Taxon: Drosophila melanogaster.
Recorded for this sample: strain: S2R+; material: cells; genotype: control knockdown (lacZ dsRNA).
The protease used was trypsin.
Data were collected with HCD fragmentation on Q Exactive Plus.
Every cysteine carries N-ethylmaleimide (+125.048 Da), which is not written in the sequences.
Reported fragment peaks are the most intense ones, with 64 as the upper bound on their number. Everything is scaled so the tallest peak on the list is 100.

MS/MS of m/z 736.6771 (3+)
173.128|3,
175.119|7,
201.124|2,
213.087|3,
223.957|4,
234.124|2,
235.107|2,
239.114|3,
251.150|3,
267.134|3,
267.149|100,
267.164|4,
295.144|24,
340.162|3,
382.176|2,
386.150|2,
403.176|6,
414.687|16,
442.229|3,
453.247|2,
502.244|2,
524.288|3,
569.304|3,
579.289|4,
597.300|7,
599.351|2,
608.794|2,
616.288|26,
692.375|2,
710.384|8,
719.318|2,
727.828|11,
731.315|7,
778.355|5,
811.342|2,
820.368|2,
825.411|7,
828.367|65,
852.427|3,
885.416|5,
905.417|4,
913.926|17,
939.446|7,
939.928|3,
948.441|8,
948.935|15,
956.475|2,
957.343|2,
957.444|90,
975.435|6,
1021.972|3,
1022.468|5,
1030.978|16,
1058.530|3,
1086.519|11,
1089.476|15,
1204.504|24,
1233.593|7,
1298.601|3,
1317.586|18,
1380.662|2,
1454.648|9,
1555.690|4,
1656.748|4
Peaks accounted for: y1 = 175.119, y2 = 403.176, y3 = 502.244, y4 = 616.288, y5 = 731.315, y6 = 828.367, y6^2 = 414.687, y7 = 975.435, y8 = 1089.476, y9 = 1204.504, y10 = 1317.586, y11 = 1454.648, y11^2 = 727.828, y12 = 1555.690, y12^2 = 778.355, y13 = 1656.748, y14^2 = 885.416, y15^2 = 913.926, y16^2 = 957.444, y17^2 = 1030.978, b2 = 295.144, b3 = 382.176, b11 = 1233.593, b12 = 1380.662, y2-NH3 = 386.150, y6-NH3 = 811.342, y11-NH3^2 = 719.318, y13-NH3^2 = 820.368, y15-NH3^2 = 905.417, y16-H2O^2 = 948.441, y16-NH3^2 = 948.935, y17-H2O^2 = 1021.972, y17-NH3^2 = 1022.468, a2 = 267.149, int PD = 213.087, int FS = 235.107, int TH = 239.114, int HL = 251.150, int TTH = 340.162, int LTTH = 453.247
Peptide candidates:
  FFSGLTTHLDNFPDNVCR (99%)
Modified residues: only the fixed ones
Elemental formula: C99H142N26O30S
Theoretical neutral mass: 2207.0106 Da
Error: -0.5 ppm
Intensity explained: 85%
Bond coverage: 17 of 17
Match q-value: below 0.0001
From protein: N-terminal kinase-like protein (yata, Q9VAH7)
Measured neutral mass: 2207.009 Da